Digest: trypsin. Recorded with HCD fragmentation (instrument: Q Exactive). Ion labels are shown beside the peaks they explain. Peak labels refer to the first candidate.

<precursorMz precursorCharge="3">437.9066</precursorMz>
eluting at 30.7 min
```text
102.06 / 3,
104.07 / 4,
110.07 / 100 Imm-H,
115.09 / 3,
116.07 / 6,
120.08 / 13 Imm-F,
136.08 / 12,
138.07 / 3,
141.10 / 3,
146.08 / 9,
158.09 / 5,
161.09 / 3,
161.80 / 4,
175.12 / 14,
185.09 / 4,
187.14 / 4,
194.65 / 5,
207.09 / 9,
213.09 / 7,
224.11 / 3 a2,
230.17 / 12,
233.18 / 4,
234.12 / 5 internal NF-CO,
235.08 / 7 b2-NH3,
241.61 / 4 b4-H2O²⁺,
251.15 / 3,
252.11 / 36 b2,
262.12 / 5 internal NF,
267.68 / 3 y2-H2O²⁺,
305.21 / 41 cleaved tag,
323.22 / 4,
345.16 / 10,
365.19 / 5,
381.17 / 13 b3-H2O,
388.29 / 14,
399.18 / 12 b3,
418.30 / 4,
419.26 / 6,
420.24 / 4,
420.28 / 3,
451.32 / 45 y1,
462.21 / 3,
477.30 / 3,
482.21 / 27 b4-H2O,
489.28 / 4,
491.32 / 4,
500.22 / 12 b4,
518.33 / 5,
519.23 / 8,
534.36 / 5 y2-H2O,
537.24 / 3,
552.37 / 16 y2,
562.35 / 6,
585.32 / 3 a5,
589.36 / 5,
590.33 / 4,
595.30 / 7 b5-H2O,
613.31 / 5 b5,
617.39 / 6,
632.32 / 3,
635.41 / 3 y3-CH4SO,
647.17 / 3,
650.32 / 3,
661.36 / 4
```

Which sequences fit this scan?
HNFTIM(ox)TK(tmtpro)
How sure: very strong
Other candidates: nothing close

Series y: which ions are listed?
y1 and y2.

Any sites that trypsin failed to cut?
None present.